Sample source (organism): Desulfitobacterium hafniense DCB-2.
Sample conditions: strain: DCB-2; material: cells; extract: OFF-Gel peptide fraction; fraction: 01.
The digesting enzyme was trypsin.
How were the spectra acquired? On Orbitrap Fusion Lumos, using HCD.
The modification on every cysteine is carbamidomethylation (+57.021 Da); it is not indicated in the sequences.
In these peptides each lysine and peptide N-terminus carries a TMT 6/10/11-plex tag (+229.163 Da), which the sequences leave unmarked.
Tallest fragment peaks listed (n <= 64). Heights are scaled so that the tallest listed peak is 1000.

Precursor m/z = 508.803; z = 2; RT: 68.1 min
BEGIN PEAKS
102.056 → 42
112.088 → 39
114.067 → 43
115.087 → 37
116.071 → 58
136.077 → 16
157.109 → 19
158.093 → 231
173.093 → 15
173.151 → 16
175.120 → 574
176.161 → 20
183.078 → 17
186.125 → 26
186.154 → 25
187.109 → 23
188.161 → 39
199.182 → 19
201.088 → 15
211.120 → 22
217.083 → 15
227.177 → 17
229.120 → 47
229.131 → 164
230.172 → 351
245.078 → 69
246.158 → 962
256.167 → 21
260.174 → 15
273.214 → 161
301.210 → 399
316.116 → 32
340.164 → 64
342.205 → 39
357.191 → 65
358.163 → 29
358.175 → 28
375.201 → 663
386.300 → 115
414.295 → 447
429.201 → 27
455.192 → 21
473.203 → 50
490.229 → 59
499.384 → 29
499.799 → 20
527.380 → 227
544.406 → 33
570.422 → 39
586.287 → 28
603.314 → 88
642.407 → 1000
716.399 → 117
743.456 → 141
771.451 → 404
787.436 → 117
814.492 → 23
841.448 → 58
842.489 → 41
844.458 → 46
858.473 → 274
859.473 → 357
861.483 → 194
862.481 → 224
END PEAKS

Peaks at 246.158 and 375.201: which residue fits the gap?
The residue mass of glutamate (E) is 129.043, which matches the gap of 129.043.

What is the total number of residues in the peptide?
The peptide is 7 residues long.

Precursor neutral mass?
1015.591 Da, obtained as 2 × (m/z − 1.00728).

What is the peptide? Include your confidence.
{"AILDEAR": "99%"}

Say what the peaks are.
y1	175.120
y2	246.158
y3	375.201
y4	490.229
y5	603.314
y6	716.399
b1	301.210
b2	414.295
b3	527.380
b4	642.407
b5	771.451
b6	842.489
y1-H2O	157.109
y1-NH3	158.093
y2-NH3	229.131
y3-H2O	357.191
y3-NH3	358.175
y4-NH3	473.203
y5-NH3	586.287
a1	273.214
a2	386.300
a3	499.384
a5	743.456
a6	814.492
prec-H2O²⁺	499.799
int EA-CO	173.093
int EA-H2O	183.078
int IL-CO	199.182
int EA	201.088
int DE-CO	217.083
int IL	227.177
int LD	229.120
int DE	245.078
int DEA	316.116
int ILD	342.205
int LDE	358.163
int LDEA	429.201
imm(E)	102.056
imm(R-NH3)	112.088
whole tag	230.172

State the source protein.
YicC family protein (Dhaf_3896, B8FSC4), residues 196 to 202.